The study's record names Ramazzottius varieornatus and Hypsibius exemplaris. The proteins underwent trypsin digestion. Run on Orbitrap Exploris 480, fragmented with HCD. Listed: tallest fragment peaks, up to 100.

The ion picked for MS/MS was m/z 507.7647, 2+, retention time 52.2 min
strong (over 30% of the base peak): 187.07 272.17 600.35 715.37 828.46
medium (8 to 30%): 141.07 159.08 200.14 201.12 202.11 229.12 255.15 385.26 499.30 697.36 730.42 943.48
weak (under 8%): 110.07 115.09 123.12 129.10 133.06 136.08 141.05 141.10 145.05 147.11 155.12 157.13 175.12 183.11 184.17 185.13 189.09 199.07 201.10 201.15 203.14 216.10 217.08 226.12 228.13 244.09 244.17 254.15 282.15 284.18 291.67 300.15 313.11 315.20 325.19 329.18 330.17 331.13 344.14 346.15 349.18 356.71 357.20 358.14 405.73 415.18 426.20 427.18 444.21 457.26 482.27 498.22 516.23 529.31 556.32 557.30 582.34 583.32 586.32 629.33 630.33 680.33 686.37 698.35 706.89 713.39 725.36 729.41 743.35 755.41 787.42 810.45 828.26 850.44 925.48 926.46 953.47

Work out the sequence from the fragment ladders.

Since the precursor at m/z 507.7647 has charge 2+, its neutral mass is 1013.515 Da.

y ladder (C-terminus first), start = water + proton (19.018):
y1 175.12: +156.10 = R
y2 272.17: +97.05 = P
y3 385.26: +113.09 = L/I
y4 499.30: +114.04 = N
y5 600.35: +101.05 = T
y6 715.37: +115.02 = D
y7 828.46: +113.09 = L/I
y8 943.48: +115.02 = D
Gap between the last y ion and the whole peptide (MH+): 71.04 = A

b series, N-terminal end first, starting from the mass of a proton (1.007):
b 187.07: +186.06 = possibly W, or A + D, or E + G (order not shown)
b 300.15: +113.08 = L/I
b 415.18: +115.03 = D
b 516.23: +101.05 = T
b 743.35: +227.12 = possibly A + R, or L/I + N, or Q + V (order not shown)
From the end of the b ladder to the whole peptide (MH+, less water): 253.16 = possibly P + R (order not shown)

So the match is ADLDTNLPR, and its mass works out to 1013.514 Da. The steps do not tell L from I, so the letters chosen there are not shown by the ladders.

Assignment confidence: high
Ions assigned:
- 175.12: y1+
- 272.17: y2+
- 385.26: y3+
- 499.30: y4+
- 600.35: y5+
- 715.37: y6+
- 828.46: y7+
- 943.48: y8+
- 187.07: b2+
- 300.15: b3+
- 415.18: b4+
- 516.23: b5+
- 743.35: b7+
- 255.15: y2-NH3+
- 482.27: y4-NH3+
- 582.34: y5-H2O+
- 583.32: y5-NH3+
- 291.67: y5-H2O++
- 697.36: y6-H2O+
- 349.18: y6-H2O++
- 810.45: y7-H2O+
- 405.73: y7-H2O++
- 925.48: y8-H2O+
- 926.46: y8-NH3+
- 282.15: b3-H2O+
- 498.22: b5-H2O+
- 159.08: a2+
- 189.09: DT-CO internal
- 199.07: DT-H2O internal
- 200.14: NL-CO internal
- 201.12: DL-CO internal
- 216.10: TN internal
- 217.08: DT internal
- 228.13: NL internal
- 229.12: DL internal
- 313.11: DTN-H2O internal
- 325.19: NLP internal
- 329.18: TNL internal
- 331.13: DTN internal
- 344.14: DLD internal
- 444.21: LDTN internal